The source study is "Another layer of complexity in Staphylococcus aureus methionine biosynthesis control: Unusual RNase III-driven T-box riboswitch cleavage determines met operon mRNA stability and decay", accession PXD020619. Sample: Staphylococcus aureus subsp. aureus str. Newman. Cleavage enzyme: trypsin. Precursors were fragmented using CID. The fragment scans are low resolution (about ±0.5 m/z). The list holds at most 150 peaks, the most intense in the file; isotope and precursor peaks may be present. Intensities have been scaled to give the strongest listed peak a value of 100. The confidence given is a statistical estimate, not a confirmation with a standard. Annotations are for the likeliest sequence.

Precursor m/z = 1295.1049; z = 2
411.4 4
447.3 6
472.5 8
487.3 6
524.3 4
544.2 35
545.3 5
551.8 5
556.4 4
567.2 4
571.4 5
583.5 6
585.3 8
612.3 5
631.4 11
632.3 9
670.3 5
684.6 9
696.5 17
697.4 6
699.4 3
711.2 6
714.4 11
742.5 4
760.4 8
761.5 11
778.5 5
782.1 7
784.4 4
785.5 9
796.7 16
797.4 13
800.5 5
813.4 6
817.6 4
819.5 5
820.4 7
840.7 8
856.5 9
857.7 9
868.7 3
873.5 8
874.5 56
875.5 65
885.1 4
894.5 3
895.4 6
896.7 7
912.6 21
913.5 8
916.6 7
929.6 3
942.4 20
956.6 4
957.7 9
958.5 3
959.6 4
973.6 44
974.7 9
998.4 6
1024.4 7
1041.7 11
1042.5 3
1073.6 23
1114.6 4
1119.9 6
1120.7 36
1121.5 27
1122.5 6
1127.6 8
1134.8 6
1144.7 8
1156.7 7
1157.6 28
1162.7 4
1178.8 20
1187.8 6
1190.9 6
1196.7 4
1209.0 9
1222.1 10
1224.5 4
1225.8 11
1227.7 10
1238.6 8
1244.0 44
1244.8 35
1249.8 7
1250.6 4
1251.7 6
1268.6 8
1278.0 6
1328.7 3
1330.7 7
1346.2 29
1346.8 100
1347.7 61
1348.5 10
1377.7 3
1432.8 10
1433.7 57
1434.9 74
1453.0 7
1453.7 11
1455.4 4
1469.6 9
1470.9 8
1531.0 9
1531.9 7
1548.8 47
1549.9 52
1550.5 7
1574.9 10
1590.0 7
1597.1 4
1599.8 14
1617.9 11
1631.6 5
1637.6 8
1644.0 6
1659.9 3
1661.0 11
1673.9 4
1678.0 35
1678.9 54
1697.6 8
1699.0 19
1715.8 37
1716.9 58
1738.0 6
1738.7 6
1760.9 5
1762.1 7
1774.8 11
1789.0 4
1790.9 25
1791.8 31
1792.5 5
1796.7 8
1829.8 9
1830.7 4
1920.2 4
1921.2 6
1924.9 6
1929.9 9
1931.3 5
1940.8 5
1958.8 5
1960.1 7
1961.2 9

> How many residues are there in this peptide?
Number of residues: 22.

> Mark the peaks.
447.3: y(3)
544.2: y(4)
631.4: y(5)
760.4: y(6)
874.5: y(7)
973.6: y(8)
1120.7: y(9)
1249.8: y(10)
1346.8: y(11)
1433.7: y(12)
1548.8: y(13)
1678.0: y(14)
1790.9: y(15)
670.3: b(6)
912.6: b(8)
1041.7: b(9)
1156.7: b(10)
1469.6: b(13)
1715.8: b(15)
1829.8: b(16)
742.5: y(6)-H2O
856.5: y(7)-H2O
956.6: y(8)-NH3
1328.7: y(11)-H2O
1659.9: y(14)-H2O
524.3: b(5)-NH3
894.5: b(8)-H2O
895.4: b(8)-NH3
1024.4: b(9)-NH3
1225.8: b(11)-H2O
1599.8: b(14)-NH3
1699.0: b(15)-NH3
545.3: y(4) isotope
913.5: b(8) isotope
974.7: y(8) isotope
1121.5: y(9) isotope
1250.6: y(10) isotope
1347.7: y(11) isotope
1549.9: y(13) isotope
1791.8: y(15) isotope
1830.7: b(16) isotope

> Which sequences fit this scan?
#1 VVEVNEELEDSPEFVNESPYEK[Label:13C(6)15N(2)] (99%)

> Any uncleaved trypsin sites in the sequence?
No.